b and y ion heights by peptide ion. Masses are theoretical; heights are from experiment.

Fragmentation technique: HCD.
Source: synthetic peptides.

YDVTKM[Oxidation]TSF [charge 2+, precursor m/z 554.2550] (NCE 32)
166.086 60 y1
253.118 23 y2
279.098 100 b2
354.166 3 y3
378.166 10 b3
428.199 3 b7^2+
479.214 8 b4
501.201 11 y4
607.309 3 b5
629.296 30 y5
730.344 52 y6
829.412 31 y7
855.392 5 b7
942.424 3 b8
944.439 20 y8

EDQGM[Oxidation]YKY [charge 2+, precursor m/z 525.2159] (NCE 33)
182.081 76 y1
245.077 16 b2
310.176 95 y2
373.135 4 b3
403.181 6 y6^2+
430.157 3 b4
473.239 54 y3
577.192 3 b5
620.275 22 y4
677.296 100 y5
805.355 18 y6
920.382 14 y7

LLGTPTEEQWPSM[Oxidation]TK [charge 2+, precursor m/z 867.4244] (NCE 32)
147.113 7 y1
227.175 45 b2
248.160 6 y2
284.197 25 b3
385.245 12 b4
395.196 7 y3
482.228 7 y4
579.281 100 y5
675.306 38 y11^2+
725.830 2 y12^2+
765.360 29 y6
893.419 7 y7
969.489 2 b9
1022.461 12 y8
1151.504 10 y9
1155.568 1 b10
1252.551 10 y10
1349.604 47 y11
1450.652 1 y12
1507.673 9 y13

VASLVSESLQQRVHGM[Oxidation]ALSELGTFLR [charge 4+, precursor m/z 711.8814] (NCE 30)
171.113 100 b2
175.119 30 y1
258.145 41 b3
288.203 4 y2
371.229 25 b4
435.271 8 y3
470.297 6 b5
536.319 8 y4
593.341 87 y5
691.374 6 y18^3+
706.425 35 y6
720.385 17 y19^3+
724.372 7 y13^2+
792.409 68 y21^3+
825.432 77 y22^3+
835.467 25 y7
863.127 15 y23^3+
886.488 32 b9
892.138 68 y24^3+
905.467 14 b17^2+
915.817 25 y25^3+
922.499 58 y8
1035.583 7 y9
1036.557 7 y18^2+
1070.047 18 b20^2+
1080.073 18 y19^2+
1144.594 7 y20^2+
1188.110 20 y21^2+
1310.677 7 y12